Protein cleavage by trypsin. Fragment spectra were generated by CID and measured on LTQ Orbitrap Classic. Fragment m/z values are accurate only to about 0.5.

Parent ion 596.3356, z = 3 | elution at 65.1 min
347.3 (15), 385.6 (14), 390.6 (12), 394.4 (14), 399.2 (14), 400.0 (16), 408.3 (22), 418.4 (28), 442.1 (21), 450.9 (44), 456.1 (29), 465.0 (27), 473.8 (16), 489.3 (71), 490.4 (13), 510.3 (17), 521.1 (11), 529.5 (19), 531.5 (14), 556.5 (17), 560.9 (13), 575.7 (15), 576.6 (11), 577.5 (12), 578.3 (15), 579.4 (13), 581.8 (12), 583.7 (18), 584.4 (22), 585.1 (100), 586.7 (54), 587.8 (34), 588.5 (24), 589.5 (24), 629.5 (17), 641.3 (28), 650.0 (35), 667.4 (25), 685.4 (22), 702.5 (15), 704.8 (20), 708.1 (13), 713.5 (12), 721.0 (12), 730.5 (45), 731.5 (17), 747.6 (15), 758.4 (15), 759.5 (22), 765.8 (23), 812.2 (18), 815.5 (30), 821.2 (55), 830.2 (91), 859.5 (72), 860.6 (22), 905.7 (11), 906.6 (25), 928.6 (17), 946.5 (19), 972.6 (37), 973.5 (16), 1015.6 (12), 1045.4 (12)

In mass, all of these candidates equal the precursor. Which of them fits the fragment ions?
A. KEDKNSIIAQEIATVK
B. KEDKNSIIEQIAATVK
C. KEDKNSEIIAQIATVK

The answer is B, KEDKNSIIEQIAATVK.

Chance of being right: 0.99
What each peak is: 347.3 -> y3, 408.3 -> b7 2+, 418.4 -> y4, 465.0 -> b8 2+, 489.3 -> y5, 490.4 -> y5 13C, 529.5 -> b9 2+, 584.4 -> b10-H2O 2+ or y6-H2O, 586.7 -> y11 2+, 650.0 -> b11 2+, 685.4 -> b6-NH3 or b12 2+, 708.1 -> y13 2+, 713.5 -> y7-NH3, 721.0 -> b13 2+, 730.5 -> y7, 731.5 -> y7 13C, 765.8 -> y14 2+, 815.5 -> b7, 821.2 -> b15 2+, 830.2 -> y15 2+, 859.5 -> y8, 860.6 -> y8 13C, 928.6 -> b8, 972.6 -> y9, 973.5 -> y9 13C